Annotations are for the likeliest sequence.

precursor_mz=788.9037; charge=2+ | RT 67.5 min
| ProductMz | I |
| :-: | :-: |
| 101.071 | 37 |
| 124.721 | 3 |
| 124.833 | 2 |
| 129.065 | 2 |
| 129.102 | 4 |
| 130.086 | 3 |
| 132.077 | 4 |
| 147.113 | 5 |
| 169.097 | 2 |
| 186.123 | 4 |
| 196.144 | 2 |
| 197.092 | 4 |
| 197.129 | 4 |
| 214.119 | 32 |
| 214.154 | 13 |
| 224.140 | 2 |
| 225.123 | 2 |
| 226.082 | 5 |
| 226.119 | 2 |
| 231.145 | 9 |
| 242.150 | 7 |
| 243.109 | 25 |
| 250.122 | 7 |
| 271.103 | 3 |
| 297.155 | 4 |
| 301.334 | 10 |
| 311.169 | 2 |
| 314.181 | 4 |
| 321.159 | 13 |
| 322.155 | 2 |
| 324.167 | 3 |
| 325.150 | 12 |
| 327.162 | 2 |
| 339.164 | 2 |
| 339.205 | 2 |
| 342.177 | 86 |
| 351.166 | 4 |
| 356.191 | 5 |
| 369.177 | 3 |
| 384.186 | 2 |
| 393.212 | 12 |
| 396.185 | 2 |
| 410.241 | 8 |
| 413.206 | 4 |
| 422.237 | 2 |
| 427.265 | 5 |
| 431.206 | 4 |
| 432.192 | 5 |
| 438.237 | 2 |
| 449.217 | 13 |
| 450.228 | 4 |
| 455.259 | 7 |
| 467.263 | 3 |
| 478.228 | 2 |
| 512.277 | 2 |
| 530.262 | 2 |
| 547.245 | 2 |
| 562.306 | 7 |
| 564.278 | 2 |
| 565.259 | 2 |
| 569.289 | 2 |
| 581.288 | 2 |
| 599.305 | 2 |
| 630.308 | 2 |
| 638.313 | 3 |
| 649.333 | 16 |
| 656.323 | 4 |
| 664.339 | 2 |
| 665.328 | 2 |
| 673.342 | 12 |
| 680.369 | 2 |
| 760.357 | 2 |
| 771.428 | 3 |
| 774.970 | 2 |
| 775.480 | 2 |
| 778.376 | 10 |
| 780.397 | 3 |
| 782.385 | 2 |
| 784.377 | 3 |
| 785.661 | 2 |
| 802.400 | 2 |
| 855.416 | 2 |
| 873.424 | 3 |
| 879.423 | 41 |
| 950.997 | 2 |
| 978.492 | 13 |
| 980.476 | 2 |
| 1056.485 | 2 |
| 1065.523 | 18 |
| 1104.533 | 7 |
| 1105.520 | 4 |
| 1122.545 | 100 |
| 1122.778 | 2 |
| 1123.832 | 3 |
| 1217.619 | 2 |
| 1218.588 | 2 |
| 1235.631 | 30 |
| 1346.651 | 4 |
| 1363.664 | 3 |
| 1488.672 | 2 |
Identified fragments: y1+ 147.113, y2+ 250.122, y3+ 321.159, y4+ 449.217, y5+ 562.306, y6+ 649.333, y7+ 778.376, y8+ 879.423, y9+ 978.492, y10+ 1065.523, y11+ 1122.545, y12+ 1235.631, b2+ 214.119, b3+ 342.177, b4+ 455.259, b5+ 512.277, y1-H2O+ 129.102, y1-NH3+ 130.086, y4-NH3+ 432.192, y8-H2O++ 431.206, y11-H2O+ 1104.533, y11-NH3+ 1105.520, y12-H2O+ 1217.619, y13-NH3+ 1346.651, y13-H2O++ 673.342, b2-NH3+ 197.092, b3-H2O+ 324.167, b3-NH3+ 325.150, b4-NH3+ 438.237, b7-H2O+ 680.369, a2+ 186.123, a3+ 314.181, a4+ 427.265, parent-NH3++ 780.397, internal-QI-CO 214.154, internal-QI 242.150, internal-NQ 243.109, internal-NQI 356.191, imm Q 101.071
Possible peptides:
1. VNQIGSVTESLQACK (prob. 0.75)
2. VNQIGSVTESIQACK (prob. 0.20)
Measured neutral mass: 1575.793 Da

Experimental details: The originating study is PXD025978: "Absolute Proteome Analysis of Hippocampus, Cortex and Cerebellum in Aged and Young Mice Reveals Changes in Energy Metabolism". The sample comes from Mus musculus. The sample: strain: C57BL/10J; extract: SDS lysate, MED FASP LysC and trypsin digest. Proteolytic enzyme: trypsin. For these measurements the instrument was Q Exactive HF and fragmentation was done by HCD.